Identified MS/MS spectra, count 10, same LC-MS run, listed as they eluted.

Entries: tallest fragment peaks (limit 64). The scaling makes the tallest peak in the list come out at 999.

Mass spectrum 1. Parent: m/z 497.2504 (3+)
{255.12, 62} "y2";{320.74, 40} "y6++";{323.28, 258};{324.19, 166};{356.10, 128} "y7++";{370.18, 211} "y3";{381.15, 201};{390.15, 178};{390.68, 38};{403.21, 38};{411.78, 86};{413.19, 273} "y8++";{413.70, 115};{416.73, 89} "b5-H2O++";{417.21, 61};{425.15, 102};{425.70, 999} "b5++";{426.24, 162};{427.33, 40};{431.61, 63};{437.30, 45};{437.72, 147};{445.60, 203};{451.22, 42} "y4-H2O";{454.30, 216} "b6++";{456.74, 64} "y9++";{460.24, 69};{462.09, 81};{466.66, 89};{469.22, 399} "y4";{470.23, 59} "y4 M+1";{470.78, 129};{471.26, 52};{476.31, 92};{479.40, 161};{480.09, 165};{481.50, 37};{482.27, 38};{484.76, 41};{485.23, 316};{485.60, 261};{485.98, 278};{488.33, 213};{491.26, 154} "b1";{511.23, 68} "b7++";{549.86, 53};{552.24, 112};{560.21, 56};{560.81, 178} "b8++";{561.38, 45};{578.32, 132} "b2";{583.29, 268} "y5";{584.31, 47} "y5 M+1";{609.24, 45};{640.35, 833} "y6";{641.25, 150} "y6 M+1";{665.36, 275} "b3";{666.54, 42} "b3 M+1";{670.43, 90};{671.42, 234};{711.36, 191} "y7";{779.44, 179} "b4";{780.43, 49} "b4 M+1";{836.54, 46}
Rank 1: [+304.2071]-WSSNAGNVDVH (firm, 99%)
Chemical formula: C58[13C]7H97N17[15N]2O21
Precursor error: +0.8 ppm

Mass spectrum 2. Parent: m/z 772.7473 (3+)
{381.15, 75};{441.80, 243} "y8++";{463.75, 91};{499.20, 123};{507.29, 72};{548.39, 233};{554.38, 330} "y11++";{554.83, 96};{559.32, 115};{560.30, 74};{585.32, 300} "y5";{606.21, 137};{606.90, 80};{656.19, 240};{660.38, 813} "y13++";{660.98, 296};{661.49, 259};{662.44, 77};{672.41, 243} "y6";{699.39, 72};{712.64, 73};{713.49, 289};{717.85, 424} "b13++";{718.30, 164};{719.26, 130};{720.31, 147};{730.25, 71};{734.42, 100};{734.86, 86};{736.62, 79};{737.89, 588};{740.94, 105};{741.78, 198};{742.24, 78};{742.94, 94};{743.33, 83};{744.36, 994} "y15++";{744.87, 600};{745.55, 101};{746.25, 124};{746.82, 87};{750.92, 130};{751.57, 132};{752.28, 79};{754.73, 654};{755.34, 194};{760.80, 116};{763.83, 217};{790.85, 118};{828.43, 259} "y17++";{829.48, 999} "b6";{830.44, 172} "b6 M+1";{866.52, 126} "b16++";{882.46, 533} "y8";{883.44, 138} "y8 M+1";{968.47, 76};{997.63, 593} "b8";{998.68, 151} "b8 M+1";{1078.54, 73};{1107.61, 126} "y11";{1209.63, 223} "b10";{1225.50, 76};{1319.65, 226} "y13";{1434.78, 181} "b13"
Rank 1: [+304.2071]-SAPTPAPAPDPGAPLSPGQQR (good, 90%)
Chemical formula: C95[13C]7H163N27[15N]2O32
Precursor error: +0.3 ppm

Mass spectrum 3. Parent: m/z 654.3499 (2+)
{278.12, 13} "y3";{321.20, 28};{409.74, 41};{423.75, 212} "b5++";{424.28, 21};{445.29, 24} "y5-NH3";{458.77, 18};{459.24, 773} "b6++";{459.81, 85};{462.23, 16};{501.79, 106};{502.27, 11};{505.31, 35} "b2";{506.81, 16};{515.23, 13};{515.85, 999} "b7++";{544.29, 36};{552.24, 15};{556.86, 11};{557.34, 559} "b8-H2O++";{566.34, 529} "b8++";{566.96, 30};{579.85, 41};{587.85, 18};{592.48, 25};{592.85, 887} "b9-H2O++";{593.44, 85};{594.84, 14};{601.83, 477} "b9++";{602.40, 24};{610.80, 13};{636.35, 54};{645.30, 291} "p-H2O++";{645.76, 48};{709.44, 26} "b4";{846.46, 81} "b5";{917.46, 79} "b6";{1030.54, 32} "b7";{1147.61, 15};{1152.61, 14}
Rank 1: [+304.2071]-AEFGHAITAS (firm, 99%)
Chemical formula: C52[13C]7H91N13[15N]2O18
Precursor error: +0.8 ppm

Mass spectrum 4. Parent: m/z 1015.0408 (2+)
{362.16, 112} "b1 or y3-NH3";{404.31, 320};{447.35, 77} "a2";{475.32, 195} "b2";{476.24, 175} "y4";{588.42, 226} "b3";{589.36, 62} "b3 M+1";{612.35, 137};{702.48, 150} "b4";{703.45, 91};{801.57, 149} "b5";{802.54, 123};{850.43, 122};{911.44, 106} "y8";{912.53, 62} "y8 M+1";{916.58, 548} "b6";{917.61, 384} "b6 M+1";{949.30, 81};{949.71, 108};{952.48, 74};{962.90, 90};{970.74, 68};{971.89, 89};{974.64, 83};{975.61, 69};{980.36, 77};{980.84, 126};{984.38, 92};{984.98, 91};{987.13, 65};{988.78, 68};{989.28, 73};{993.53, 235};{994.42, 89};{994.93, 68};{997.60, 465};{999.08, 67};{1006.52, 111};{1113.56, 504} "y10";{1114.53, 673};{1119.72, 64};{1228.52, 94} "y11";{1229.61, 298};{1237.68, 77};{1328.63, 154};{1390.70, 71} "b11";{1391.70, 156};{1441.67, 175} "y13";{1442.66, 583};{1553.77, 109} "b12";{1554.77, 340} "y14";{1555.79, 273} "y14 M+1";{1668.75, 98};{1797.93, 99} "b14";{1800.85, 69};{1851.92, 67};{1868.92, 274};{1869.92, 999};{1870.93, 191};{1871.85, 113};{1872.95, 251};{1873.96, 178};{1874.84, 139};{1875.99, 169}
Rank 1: [+304.2071]-GLINVDTTSGQYPFGR (firm, 99%)
Chemical formula: C84[13C]7H142N22[15N]2O28
Precursor error: +3.4 ppm

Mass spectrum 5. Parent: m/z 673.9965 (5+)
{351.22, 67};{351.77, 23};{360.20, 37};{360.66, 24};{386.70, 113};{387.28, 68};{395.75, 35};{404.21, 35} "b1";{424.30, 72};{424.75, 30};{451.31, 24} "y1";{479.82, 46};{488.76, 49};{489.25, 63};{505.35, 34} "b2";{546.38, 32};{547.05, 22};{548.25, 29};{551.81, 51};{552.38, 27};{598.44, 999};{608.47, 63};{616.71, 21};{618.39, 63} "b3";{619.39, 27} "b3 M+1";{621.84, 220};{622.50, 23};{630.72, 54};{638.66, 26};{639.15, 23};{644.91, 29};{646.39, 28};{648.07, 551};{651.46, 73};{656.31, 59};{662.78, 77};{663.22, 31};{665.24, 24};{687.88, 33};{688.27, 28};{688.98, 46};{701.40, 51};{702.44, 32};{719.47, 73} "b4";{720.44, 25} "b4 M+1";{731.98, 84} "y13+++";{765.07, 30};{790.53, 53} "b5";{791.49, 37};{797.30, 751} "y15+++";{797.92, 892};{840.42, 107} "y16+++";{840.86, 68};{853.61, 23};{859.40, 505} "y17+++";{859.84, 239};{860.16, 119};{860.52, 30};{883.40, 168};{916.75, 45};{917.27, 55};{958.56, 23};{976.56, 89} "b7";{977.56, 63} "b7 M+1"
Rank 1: [+304.2071]-VTLTAGEPVEISLLHPLDK[+304.2071]EYK[+304.2071] via the M+1 peak (firm, 99%)
Chemical formula: C136[13C]21H257N29[15N]6O44

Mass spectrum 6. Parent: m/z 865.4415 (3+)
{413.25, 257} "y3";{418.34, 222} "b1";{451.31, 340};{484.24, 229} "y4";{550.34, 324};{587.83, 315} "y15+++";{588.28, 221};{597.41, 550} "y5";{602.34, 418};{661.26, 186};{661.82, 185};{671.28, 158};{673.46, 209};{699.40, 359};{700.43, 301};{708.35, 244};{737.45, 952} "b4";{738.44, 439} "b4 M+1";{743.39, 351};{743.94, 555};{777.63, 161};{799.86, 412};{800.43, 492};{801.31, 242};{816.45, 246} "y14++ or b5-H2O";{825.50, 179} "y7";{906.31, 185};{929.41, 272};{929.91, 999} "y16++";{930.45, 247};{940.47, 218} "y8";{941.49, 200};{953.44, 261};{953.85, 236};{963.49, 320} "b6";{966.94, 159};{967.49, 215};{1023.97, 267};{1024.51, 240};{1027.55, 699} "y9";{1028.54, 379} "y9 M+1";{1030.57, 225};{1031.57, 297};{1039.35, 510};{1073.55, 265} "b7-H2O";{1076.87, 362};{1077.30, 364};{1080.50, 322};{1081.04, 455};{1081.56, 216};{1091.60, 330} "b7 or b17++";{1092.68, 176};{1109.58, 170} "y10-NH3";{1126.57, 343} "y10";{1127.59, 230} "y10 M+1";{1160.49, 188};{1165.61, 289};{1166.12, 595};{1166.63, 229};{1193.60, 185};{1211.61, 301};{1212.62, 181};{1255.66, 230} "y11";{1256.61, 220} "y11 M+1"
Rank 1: [+304.2071]-LGFDPEQTFEVSDEVLAHTR (firm, 99%)
Chemical formula: C109[13C]7H177N27[15N]2O38
Precursor error: +1.6 ppm

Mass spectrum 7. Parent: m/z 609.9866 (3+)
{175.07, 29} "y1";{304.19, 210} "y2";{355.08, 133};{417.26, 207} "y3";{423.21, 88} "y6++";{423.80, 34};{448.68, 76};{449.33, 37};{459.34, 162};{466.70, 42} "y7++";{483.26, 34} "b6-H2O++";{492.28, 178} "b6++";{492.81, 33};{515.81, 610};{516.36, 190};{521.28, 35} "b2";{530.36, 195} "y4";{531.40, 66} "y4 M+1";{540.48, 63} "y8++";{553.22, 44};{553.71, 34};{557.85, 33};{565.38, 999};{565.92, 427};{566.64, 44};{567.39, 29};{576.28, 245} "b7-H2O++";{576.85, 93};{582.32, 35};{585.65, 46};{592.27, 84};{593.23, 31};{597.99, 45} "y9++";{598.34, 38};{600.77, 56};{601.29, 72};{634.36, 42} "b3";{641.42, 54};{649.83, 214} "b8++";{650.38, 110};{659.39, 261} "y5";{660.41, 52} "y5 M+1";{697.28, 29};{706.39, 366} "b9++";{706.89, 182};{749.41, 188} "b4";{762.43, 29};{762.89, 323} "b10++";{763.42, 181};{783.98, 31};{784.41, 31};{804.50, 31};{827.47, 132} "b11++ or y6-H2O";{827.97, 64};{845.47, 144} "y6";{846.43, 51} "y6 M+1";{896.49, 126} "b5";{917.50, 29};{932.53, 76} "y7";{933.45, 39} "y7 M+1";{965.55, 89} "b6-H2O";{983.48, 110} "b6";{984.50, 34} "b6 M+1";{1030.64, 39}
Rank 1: [+304.2071]-SELDFSWEILER (firm, 99%)
Chemical formula: C77[13C]7H127N17[15N]2O26
Precursor error: +0.2 ppm

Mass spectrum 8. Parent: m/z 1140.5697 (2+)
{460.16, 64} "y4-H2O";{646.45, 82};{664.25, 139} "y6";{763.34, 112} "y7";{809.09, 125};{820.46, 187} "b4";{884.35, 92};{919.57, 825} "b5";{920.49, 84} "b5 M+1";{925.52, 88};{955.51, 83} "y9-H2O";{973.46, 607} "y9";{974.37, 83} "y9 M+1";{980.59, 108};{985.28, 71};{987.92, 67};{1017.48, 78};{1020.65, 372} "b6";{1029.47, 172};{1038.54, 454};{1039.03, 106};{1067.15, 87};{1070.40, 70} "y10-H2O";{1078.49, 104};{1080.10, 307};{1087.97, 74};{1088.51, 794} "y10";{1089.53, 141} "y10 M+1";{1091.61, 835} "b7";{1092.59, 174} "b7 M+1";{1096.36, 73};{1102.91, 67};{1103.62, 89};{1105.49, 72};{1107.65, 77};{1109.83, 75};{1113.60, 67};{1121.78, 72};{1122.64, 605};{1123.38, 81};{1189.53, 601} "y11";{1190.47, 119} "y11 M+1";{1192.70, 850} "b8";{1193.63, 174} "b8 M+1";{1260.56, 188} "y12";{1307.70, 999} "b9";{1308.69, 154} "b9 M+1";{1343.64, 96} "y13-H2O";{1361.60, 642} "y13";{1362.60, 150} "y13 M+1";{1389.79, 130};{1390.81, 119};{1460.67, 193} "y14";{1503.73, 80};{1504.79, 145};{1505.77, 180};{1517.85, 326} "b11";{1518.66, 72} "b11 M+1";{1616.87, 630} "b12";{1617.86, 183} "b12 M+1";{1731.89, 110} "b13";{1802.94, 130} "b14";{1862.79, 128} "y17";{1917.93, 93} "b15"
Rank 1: [+304.2071]-ITDWVTATDPIVDADGTW (firm, 99%)
Chemical formula: C97[13C]7H155N21[15N]2O34
Precursor error: -1.5 ppm

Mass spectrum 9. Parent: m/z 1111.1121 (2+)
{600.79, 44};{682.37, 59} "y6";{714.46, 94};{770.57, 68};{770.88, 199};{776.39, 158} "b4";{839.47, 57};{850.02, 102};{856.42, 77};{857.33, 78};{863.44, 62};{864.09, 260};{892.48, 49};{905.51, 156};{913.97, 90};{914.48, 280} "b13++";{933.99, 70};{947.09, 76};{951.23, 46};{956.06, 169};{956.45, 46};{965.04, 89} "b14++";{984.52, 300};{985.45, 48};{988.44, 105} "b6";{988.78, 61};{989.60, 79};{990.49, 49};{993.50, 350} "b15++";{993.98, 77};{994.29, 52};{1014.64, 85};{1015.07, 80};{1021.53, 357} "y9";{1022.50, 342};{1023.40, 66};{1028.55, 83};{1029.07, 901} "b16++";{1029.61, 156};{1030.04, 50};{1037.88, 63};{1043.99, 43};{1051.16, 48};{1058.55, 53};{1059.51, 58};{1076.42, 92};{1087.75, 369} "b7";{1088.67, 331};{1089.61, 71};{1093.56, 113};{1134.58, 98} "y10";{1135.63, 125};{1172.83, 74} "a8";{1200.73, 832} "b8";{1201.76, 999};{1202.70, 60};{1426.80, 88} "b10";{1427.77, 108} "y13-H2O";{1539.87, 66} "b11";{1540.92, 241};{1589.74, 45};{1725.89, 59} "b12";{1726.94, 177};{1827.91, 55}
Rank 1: [+304.2071]-ERADLVVLPELWTTGAF (firm, 99%)
Chemical formula: C97[13C]7H162N22[15N]2O29
Precursor error: -0.8 ppm

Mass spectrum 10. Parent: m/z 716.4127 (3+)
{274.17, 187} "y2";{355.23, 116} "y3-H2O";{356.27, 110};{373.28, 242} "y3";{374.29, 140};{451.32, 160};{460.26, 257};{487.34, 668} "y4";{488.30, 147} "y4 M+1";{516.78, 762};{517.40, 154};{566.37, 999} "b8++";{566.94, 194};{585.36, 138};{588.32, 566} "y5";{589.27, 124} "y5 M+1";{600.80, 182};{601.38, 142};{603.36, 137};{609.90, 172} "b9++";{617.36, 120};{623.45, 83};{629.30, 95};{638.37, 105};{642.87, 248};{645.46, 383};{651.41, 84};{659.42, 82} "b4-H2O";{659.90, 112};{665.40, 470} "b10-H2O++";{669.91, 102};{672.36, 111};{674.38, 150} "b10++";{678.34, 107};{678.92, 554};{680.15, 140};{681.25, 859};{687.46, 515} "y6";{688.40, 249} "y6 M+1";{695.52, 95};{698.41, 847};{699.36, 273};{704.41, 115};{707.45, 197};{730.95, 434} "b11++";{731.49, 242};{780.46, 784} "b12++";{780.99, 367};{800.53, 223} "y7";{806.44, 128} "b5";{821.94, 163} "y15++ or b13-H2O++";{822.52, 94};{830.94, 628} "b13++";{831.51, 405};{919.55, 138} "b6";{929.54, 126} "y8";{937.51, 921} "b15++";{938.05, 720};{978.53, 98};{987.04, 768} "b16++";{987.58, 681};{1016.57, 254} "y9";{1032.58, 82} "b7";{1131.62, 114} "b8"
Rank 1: [+304.2071]-AETAELLVSELVTNVVR (good, 90%)
Chemical formula: C88[13C]7H164N22[15N]2O31
Precursor error: -0.3 ppm

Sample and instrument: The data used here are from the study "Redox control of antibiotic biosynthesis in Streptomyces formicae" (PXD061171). This one is from Streptomyces formicae. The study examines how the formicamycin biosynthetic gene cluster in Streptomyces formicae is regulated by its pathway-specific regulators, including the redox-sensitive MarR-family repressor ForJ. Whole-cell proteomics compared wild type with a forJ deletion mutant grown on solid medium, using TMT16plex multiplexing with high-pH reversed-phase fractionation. Sample conditions: material: whole-cell biomass; medium: SFM agar; time: 5 days growth. The protease here was trypsin. Fragmentation was carried out by CID, with Orbitrap Eclipse as the instrument. Low-resolution MS/MS; allow 0.5 m/z on fragment masses.